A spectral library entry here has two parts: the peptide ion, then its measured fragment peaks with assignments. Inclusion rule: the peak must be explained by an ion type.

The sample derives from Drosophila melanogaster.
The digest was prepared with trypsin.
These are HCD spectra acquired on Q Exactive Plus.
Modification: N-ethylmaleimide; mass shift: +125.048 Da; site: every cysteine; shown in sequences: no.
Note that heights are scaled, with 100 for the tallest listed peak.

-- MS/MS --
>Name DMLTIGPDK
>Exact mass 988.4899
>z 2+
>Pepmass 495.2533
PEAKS
{70.0660, 92%} "Imm-P"
{74.0609, 5%} "Imm-T"
{84.0815, 23%} "Imm-K-NH3"
{86.0971, 100%} "Imm-L/I"
{104.0533, 5%} "Imm-M"
{129.1025, 35%} "y_1-H2O+"
{130.0864, 8%} "y_1-NH3+"
{147.1130, 16%} "y_1+"
{219.0800, 30%} "a_2+"
{247.0749, 18%} "b_2+"
{416.2139, 14%} "y_4+"
{529.2993, 9%} "y_5+"
{630.3459, 18%} "y_6+"
{743.4303, 18%} "y_7+"
Probability: 99%

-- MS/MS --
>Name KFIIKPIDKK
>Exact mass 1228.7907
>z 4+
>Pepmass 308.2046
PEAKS
{86.0971, 58%} "Imm-L/I"
{88.0400, 5%} "Imm-D"
{101.1078, 5%} "a_1+"
{120.0811, 28%} "Imm-F"
{129.1025, 100%} "y_1-H2O+"
{129.5944, 17%} "y_2-NH3++"
{130.0863, 11%} "y_1-NH3+"
{138.1075, 7%} "y_2++"
{147.1129, 16%} "y_1+"
{259.1443, 19%} "b_2-NH3+"
{275.2074, 10%} "y_2+"
{300.6895, 20%} "y_5++"
{303.9483, 42%} "p-NH3++++"
{304.1994, 42%} "p-NH3++++ isotope"
{326.1700, 10%} "int PID"
{364.2470, 6%} "b_6++"
{372.2277, 12%} "b_3-NH3+"
{389.2540, 7%} "b_3+"
{390.2350, 5%} "y_3+"
{421.2799, 7%} "y_7++"
{454.2672, 4%} "int KPID"
{600.3717, 16%} "y_5+"
Probability: 99%

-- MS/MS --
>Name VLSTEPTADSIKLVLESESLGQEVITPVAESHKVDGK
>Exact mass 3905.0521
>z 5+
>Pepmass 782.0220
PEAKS
{300.1192, 10%} "int STE-H2O"
{315.1298, 14%} "int GQE"
{318.1299, 6%} "int STE"
{319.1614, 6%} "y_3+"
{342.2021, 6%} "int VLE"
{385.1716, 7%} "int PTAD"
{414.1986, 7%} "int GQEV"
{512.2722, 10%} "b_5-H2O+"
{530.2826, 19%} "b_5+"
{583.8123, 54%} "y_11++"
{634.3362, 49%} "y_12++"
{690.8781, 60%} "y_13++"
{740.4125, 59%} "y_14++"
{770.4187, 7%} "y_7+"
{795.9254, 11%} "y_15-H2O++"
{804.9335, 56%} "y_15++"
{848.9723, 9%} "b_16++"
{859.9579, 6%} "y_16-H2O++"
{860.4515, 19%} "y_16-NH3++"
{868.9623, 19%} "y_16++"
{869.4647, 22%} "y_16++ isotope"
{888.4697, 7%} "y_17-H2O++"
{888.9621, 20%} "y_17-NH3++"
{897.4736, 100%} "y_17++"
{899.4603, 8%} "y_8+"
{954.0152, 11%} "y_18++"
{970.4990, 27%} "y_9+"
{991.5212, 19%} "b_19-H2O++"
{997.5311, 15%} "y_19++"
{1000.5224, 7%} "b_19++"
{1105.5692, 7%} "y_21++"
{1126.2667, 10%} "y_32+++"
{1166.6155, 59%} "y_11+"
{1242.6609, 6%} "b_12+"
{1267.6647, 25%} "y_12+"
{1355.7421, 7%} "b_13+"
{1380.7496, 12%} "y_13+"
{1454.7977, 8%} "b_14+"
Probability: 90%

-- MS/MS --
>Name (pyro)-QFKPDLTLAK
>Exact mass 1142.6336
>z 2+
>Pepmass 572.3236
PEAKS
{84.0450, 3%} "a_1+"
{84.0815, 24%} "Imm-K-NH3"
{86.0971, 29%} "Imm-L/I"
{88.0395, 2%} "Imm-D"
{101.0712, 2%} "Imm-Q"
{120.0811, 5%} "Imm-F"
{129.1025, 100%} "y_1-H2O+"
{130.0865, 9%} "y_1-NH3+"
{147.1129, 21%} "y_1+"
{157.1336, 5%} "int LA-CO"
{185.1287, 2%} "int LA"
{187.1441, 2%} "int LT-CO"
{200.1397, 3%} "y_2-H2O+"
{215.1390, 2%} "int LT"
{218.1500, 14%} "y_2+"
{231.1126, 2%} "a_2+"
{331.2345, 4%} "y_3+"
{379.2264, 3%} "y_7++"
{387.2022, 2%} "b_3+"
{427.2196, 2%} "int PDLT"
{432.2820, 3%} "y_4+"
{434.7598, 2%} "y_8-NH3++"
{443.2726, 4%} "y_8++"
{484.2561, 3%} "b_4+"
{540.3040, 2%} "int PDLTL"
{545.3665, 5%} "y_5+"
{563.8157, 2%} "p-NH3++"
{599.2830, 3%} "b_5+"
{611.3387, 2%} "int PDLTLA"
{660.3951, 2%} "y_6+"
{712.3669, 3%} "b_6+"
{757.4458, 44%} "y_7+"
{795.4031, 3%} "b_7-H2O+"
{813.4125, 3%} "b_7+"
Probability: 99%

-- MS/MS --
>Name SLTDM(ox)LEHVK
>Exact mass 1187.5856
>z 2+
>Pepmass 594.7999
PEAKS
{84.0450, 5%} "Imm-E-H2O"
{84.0814, 16%} "Imm-K-NH3"
{86.0971, 50%} "Imm-L/I"
{102.0556, 10%} "Imm-E"
{110.0717, 11%} "Imm-H"
{129.1024, 27%} "y_1-H2O+"
{130.0866, 13%} "y_1-NH3+"
{147.1129, 35%} "y_1+"
{173.1286, 100%} "a_2+"
{201.1236, 43%} "b_2+"
{215.1392, 5%} "int LT"
{237.1348, 6%} "int HV"
{246.1815, 11%} "y_2+"
{383.2412, 12%} "y_3+"
{462.7440, 11%} "y_8-CH4SO++"
{485.7377, 6%} "y_8-H2O++"
{494.7423, 34%} "y_8++"
{512.2838, 10%} "y_4+"
{562.8011, 6%} "p-CH4SO++"
{585.7959, 21%} "p-H2O++"
{625.3682, 8%} "y_5+"
{772.4022, 8%} "y_6+"
{823.4313, 5%} "y_7-CH4SO+"
{887.4290, 16%} "y_7+"
{924.4782, 18%} "y_8-CH4SO+"
{988.4766, 40%} "y_8+"
Probability: 99%

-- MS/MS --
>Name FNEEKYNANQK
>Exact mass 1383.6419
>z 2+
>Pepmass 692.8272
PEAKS
{120.0811, 100%} "Imm-F"
{129.1023, 64%} "y_1-H2O+"
{130.0863, 38%} "y_1-NH3+"
{147.1129, 63%} "y_1+"
{245.0915, 30%} "b_2-NH3+"
{262.1187, 88%} "b_2+"
{275.1720, 27%} "y_2+"
{391.1614, 35%} "b_3+"
{553.2666, 33%} "y_9-H2O++"
{574.2961, 33%} "y_5+"
{619.2944, 34%} "y_10++"
{683.8241, 34%} "p-H2O++"
{684.3165, 99%} "p-NH3++"
{737.3598, 36%} "y_6+"
{865.4537, 28%} "y_7+"
{994.4914, 40%} "y_8+"
{1123.5372, 39%} "y_9+"
Probability: 99%